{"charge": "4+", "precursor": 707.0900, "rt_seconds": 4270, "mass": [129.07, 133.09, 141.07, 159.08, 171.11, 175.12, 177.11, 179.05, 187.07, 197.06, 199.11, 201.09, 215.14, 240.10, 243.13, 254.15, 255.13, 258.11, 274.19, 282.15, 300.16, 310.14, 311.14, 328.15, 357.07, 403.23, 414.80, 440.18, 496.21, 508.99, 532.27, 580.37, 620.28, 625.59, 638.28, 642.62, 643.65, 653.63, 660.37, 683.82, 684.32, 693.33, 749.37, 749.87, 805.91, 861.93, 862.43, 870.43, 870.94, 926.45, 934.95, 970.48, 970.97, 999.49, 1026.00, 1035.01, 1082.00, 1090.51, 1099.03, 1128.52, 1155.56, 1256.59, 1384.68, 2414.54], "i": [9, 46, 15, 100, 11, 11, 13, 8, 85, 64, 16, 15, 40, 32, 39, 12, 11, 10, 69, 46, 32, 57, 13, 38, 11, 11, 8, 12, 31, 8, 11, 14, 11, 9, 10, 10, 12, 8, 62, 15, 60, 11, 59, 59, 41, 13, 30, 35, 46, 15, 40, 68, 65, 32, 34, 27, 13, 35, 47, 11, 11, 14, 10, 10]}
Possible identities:
  [+42.0106]-ALEC[+57.0215]LEQAEEIIQQEHSDKEEVR 99%
Calculated monoisotopic mass: 2824.3185 Da
Precursor mass error: +4.4 ppm
From protein: Interferon-induced protein with tetratricopeptide repeats 5 (IFIT5, Q13325)
Protein positions: 70-92
Species: Homo sapiens
Precursor neutral mass: 2824.331 Da
Order taken from the database: A1-C4, E6-Q7, I12-Q13, S17-D18
Identified fragments: y1 175.12; int AE 201.09; int LE-CO 215.14; int EQ-H2O 240.10; int LE 243.13; int EQ 258.11; y2 274.19; y3 403.23; y4 532.27; y10-NH3++ 620.28; y5 660.37; y11-H2O++ 683.82; y11-NH3++ 684.32; y12++ 749.37; y12++ iso1 749.87; y13++ 805.91; y14-NH3++ 861.93; y7 862.43; y14++ 870.43; y14++ iso1 870.94; y15-NH3++ 926.45; y15++ 934.95; y16++ 970.48; y8 999.49; y17-NH3++ 1026.00; y18-NH3++ 1090.51; y18++ 1099.03; y9 1128.52; y19++ 1155.56; y10 1256.59

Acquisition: Sample source (organism): Homo sapiens. Frag. method: HCD.